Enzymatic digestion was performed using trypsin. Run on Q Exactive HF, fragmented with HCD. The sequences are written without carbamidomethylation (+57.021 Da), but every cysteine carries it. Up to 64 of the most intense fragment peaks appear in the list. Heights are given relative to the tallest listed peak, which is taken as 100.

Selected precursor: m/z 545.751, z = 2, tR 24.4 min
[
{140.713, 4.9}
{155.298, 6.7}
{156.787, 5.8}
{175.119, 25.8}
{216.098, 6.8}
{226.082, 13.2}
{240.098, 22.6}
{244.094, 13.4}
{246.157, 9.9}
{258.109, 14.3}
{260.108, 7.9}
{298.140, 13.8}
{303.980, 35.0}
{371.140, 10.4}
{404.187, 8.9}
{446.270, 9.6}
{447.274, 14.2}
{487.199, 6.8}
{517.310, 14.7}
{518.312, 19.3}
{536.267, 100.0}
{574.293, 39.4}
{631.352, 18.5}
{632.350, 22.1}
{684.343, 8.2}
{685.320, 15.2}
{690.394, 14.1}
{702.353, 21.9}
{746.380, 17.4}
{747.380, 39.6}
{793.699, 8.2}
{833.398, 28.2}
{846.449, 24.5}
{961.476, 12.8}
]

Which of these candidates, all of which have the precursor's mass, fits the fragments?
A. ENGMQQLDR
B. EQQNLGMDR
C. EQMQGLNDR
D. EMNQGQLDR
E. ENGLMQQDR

The answer is C. Looking at matched b and y ions, we get 2 for A, 3 for B, 6 for C, 1 for D and 2 for E.

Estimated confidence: 99%
Labelled peaks:
574.293 → y5+
833.398 → y7+
175.119 → y1+
240.098 → b2-H2O+
702.353 → y6+
685.320 → y6-NH3+
258.109 → b2+
371.140 → b3-H2O+
404.187 → y3+
684.343 → y6-H2O+